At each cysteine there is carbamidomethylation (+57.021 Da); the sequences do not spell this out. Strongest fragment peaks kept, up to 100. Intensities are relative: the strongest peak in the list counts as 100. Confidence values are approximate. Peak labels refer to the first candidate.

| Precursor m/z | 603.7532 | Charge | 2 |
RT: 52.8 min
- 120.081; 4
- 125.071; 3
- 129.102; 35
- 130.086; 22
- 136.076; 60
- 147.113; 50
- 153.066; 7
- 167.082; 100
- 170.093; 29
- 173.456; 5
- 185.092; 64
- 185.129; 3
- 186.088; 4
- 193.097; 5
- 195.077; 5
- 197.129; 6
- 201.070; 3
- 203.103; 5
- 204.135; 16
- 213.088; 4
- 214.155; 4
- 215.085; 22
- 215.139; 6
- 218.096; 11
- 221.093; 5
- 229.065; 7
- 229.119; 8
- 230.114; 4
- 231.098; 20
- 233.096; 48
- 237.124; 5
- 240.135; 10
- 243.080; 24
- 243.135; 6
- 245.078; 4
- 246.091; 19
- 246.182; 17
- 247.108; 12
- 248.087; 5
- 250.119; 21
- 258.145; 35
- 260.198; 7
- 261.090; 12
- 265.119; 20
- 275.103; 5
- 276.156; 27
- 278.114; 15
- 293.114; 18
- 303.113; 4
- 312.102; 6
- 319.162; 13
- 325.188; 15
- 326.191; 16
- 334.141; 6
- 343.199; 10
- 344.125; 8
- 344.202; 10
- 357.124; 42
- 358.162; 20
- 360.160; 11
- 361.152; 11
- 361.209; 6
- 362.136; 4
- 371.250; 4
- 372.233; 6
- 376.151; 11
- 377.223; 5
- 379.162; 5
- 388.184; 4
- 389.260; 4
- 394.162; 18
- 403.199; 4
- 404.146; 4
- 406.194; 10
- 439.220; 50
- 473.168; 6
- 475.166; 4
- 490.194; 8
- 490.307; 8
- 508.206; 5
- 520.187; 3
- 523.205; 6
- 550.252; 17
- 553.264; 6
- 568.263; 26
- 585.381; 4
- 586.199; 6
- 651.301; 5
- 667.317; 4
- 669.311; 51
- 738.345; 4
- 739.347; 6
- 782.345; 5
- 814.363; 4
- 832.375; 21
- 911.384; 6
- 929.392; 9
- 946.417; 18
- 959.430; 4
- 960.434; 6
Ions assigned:
| m/z | ion |
|---|---|
| 129.10 | y1-H2O |
| 130.09 | y1-NH3 |
| 136.08 | Imm-Y |
| 147.11 | y1 |
| 233.10 | a2 |
| 243.08 | b2-H2O |
| 258.15 | y2-H2O |
| 261.09 | b2 |
| 276.16 | y2 |
| 357.12 | b3-H2O |
| 361.15 | int NYT-H2O |
| 376.15 | int YTE-H2O |
| 379.16 | int NYT |
| 394.16 | int YTE |
| 439.22 | y3 |
| 508.21 | int NYTE |
| 520.19 | b4-H2O |
| 523.21 | int TEYE |
| 550.25 | y4-H2O |
| 568.26 | y4 |
| 651.30 | y5-H2O |
| 669.31 | y5 |
| 814.36 | y6-H2O |
| 832.38 | y6 |
| 929.39 | y7-NH3 |
| 946.42 | y7 |
Suggested sequence: EMNYTEYEK [confident, 99%]
Modifications: none
Theoretical neutral mass: 1205.4911 Da
Mass error: +0.7 ppm
Explained intensity: 45%
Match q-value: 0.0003
Source protein: Probable D-serine dehydratase (dsdA, Q8RFX6)
Residues: 29-37
Organism: Fusobacterium nucleatum
Neutral mass: 1205.492 Da

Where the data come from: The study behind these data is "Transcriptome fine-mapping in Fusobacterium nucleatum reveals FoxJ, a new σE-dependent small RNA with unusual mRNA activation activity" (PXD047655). The sample is from Fusobacterium nucleatum subsp. nucleatum ATCC 23726. Sample details: strain: ATCC 23726; material: cells; genome: NZ_CP028109.1. Protein cleavage by trypsin. How were the spectra acquired? On Orbitrap Fusion, using HCD.